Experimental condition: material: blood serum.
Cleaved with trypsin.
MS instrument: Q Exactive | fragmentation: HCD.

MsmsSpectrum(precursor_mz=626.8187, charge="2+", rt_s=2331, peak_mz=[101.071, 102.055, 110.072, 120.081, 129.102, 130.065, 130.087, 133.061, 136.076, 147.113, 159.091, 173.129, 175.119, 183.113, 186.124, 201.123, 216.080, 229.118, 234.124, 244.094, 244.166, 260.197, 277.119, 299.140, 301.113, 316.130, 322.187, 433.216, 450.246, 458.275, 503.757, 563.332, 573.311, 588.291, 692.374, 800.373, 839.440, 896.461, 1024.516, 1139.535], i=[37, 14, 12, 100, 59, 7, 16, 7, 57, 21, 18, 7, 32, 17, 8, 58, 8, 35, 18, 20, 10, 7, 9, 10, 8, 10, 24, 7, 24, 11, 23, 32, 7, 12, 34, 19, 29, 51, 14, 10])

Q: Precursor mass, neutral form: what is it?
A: Subtract 1.00728 from the m/z and multiply the result by 2: 1251.623 Da.

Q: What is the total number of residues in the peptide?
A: 10 residues.

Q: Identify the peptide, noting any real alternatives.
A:
1. LDQGFELQFR | very strong, 99%

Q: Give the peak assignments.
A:
101.071 imm Q
102.055 imm E
120.081 imm F
175.119 y1
201.123 a2
229.118 b2
244.094 internal DQ
277.119 internal FE
301.113 internal DQG
322.187 y2
433.216 y3-NH3
450.246 y3
503.757 y8-H2O++
563.332 y4
692.374 y5
839.440 y6
896.461 y7
1024.516 y8
1139.535 y9

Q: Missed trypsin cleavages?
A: The peptide contains none.

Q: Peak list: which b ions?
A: b2.

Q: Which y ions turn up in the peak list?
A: y1, y2, y3, y4, y5, y6, y7, y8 and y9.